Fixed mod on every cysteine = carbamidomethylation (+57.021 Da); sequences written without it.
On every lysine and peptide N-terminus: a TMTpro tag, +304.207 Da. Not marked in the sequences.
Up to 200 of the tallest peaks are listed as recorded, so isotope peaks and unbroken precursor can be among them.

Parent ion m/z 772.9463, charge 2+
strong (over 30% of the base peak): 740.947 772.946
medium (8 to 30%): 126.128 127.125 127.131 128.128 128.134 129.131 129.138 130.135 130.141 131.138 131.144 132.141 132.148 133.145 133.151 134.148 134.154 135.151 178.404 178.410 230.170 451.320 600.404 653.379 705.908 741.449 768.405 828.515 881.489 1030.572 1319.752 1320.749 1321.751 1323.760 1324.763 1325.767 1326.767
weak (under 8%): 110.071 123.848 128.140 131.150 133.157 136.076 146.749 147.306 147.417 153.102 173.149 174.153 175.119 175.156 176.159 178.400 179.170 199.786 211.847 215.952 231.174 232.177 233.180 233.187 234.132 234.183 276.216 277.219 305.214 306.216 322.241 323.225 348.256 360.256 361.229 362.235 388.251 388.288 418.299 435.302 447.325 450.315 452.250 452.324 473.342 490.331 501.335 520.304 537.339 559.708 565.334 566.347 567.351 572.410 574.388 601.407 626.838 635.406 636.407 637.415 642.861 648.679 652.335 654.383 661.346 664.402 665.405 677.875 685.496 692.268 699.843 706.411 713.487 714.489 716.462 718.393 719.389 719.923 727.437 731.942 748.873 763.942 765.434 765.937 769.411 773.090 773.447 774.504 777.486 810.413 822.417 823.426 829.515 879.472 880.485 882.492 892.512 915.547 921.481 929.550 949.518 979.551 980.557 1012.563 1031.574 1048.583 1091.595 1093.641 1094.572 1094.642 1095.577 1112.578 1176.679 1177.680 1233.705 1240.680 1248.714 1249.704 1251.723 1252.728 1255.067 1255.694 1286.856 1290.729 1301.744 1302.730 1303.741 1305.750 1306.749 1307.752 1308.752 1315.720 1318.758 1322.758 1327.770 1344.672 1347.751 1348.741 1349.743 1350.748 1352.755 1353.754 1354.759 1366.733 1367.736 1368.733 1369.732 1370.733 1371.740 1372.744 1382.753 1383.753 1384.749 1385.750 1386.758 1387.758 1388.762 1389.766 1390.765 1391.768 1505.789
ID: M[+15.9949]LVLDSDK
Certainty: 99%
PTMs: oxidation on M1
Chemical formula: C55[13C]14H119N11[15N]4O21S
Calculated monoisotopic mass: 1543.8777 Da
Precursor error: +0.2 ppm
Share of listed intensity explained: 68%
Protein match: Mitogen-activated protein kinase 14 (MAPK14, Q16539)
Precursor neutral mass: 1543.878 Da
Order not fixed by the main ion series: none
Fragment assignments: tag reporter at 126.13, tag reporter at 127.13, tag reporter at 127.13, tag reporter at 128.13, tag reporter at 128.13, tag reporter at 128.14, tag reporter at 129.13, tag reporter at 129.14, tag reporter at 130.14, tag reporter at 130.14, tag reporter at 131.14, tag reporter at 131.14, tag reporter at 131.15, tag reporter at 132.14, tag reporter at 132.15, tag reporter at 133.15, tag reporter at 133.15, tag reporter at 133.16, tag reporter at 134.15, tag reporter at 134.15, tag reporter at 135.15, cleaved tag at 305.21, cleaved tag 13C at 306.22, y1+ at 451.32, b1+ at 452.25, y1+ 13C at 452.32, b2-CH4SO+ at 501.34, a2+ at 537.34, b2+ at 565.33, y2+ at 566.35, y2+ 13C at 567.35, b3-CH4SO+ at 600.40, b3-CH4SO+ 13C at 601.41, a3+ at 636.41, a3+ 13C at 637.42, y3+ at 653.38, y3+ 13C at 654.38, b3+ at 664.40, b3+ 13C at 665.41, b4-CH4SO+ at 713.49, b4-CH4SO+ 13C at 714.49, prec-CH4SO++ at 740.95, prec-CH4SO++ 13C at 741.45, prec-H2O++ at 763.94, y4+ at 768.41, y4+ 13C at 769.41, prec++ at 772.95, prec++ 13C at 773.45, b4+ at 777.49, b5-CH4SO+ at 828.52, b5-CH4SO+ 13C at 829.52, y5+ at 881.49, y5+ 13C at 882.49, b5+ at 892.51, b6-CH4SO+ at 915.55, b6+ at 979.55, y6+ at 980.56, b7-CH4SO+ at 1030.57, b7-CH4SO+ 13C at 1031.57, y7+ at 1093.64, b7+ at 1094.57, y7+ 13C at 1094.64, b7+ 13C at 1095.58

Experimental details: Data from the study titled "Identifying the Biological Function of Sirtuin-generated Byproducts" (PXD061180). Sample: Homo sapiens. Sample details: strain: HCT116; material: cell lysate; extract: soluble fraction after 48-58 °C heat gradient; multiplexed treatments: water control, O-acetyl-ADP-ribose, ADP-ribose, nicotinamide, NAD, AMP (1 mM each). Peptides were produced with trypsin as the protease. Instrument: Orbitrap Fusion Lumos (fragmentation by HCD).